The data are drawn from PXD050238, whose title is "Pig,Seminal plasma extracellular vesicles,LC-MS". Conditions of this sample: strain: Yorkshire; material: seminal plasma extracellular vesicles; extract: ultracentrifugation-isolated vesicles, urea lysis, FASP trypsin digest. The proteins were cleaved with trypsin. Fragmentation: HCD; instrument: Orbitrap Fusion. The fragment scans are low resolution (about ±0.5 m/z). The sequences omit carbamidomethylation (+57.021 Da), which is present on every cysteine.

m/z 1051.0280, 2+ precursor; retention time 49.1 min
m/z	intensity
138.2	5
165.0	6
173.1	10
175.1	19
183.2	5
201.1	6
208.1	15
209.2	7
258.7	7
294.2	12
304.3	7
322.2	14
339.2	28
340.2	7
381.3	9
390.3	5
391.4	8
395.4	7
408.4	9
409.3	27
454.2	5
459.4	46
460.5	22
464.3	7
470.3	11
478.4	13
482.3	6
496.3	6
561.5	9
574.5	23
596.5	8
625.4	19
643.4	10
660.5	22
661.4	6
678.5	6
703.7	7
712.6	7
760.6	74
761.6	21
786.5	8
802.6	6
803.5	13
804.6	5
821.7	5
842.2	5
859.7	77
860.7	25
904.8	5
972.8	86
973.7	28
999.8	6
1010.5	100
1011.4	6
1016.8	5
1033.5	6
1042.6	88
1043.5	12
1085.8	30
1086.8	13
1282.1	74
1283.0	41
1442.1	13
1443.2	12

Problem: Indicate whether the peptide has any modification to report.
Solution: Yes. Mods: oxidation on M6.

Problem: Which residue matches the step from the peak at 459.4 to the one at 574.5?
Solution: A gap of 115.1 fits aspartate (D), residue mass 115.0.

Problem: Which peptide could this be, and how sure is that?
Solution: {"QPLSSM[Oxidation]CPVIIVGEDGQVR": "99%"}

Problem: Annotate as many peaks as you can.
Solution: 459.4 y4+; 574.5 y5+; 703.7 y6+; 760.6 y7+; 859.7 y8+; 972.8 y9+; 1085.8 y10+; 1282.1 y12+; 1442.1 y13+; 339.2 b3+; 660.5 b6+; 1016.8 b9+; 712.6 y13-H2O++; 322.2 b3-NH3+; 408.4 b4-H2O+; 409.3 b4-NH3+; 496.3 b5-NH3+; 643.4 b6-NH3+; 802.6 b7-H2O+; 803.5 b7-NH3+; 661.4 b6+ iso1; 761.6 y7+ iso1; 804.6 b7-NH3+ iso1; 860.7 y8+ iso1; 973.7 y9+ iso1; 1086.8 y10+ iso1; 1283.0 y12+ iso1; 1443.2 y13+ iso1

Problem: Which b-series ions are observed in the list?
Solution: b3, b6 and b9.

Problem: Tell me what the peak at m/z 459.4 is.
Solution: The peak at m/z 459.4 is the ion y4+, which here means the last 4 residues (GQVR), charge 1+.